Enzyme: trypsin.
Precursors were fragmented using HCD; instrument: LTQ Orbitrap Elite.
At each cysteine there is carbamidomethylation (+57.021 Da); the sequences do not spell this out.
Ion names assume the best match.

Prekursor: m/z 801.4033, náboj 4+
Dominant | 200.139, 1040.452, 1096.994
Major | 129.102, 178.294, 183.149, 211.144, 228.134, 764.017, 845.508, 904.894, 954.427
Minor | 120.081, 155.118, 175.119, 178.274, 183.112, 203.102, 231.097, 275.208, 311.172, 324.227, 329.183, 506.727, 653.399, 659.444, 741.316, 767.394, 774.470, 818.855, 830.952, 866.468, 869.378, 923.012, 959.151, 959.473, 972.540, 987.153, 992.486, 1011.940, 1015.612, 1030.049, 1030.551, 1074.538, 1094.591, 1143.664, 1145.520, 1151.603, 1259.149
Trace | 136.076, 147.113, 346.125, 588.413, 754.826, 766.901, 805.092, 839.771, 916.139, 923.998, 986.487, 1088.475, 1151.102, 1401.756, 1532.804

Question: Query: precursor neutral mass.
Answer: The expression (m/z − 1.00728) × 4 evaluates to 3201.584 Da.

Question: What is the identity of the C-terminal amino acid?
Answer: K, lysine.

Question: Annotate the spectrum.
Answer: 129.102: y1-18; 147.113: y1; 200.139: a2; 228.134: b2; 275.208: y2; 311.172: b3-18; 329.183: b3; 346.125: int. TED; 588.413: y5; 659.444: y6; 766.901: y14^2+; 774.470: y7; 830.952: y15^2+; 845.508: y8; 866.468: y16^2+; 923.012: y17^2+; 972.540: y18^2+; 992.486: y27^3+; 1015.612: y10; 1030.049: y19^2+; 1030.551: y19^2+ M+1; 1143.664: y11; 1151.102: y21^2+; 1401.756: y13; 1532.804: y14

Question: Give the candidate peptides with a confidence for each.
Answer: {"NLTEDNSQNQDVIAKMEEQGLADASLLKK": "99%"}

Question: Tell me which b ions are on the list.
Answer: b2 and b3.

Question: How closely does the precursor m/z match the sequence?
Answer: By calculation the m/z is 801.4029, which means an error of +0.5 ppm.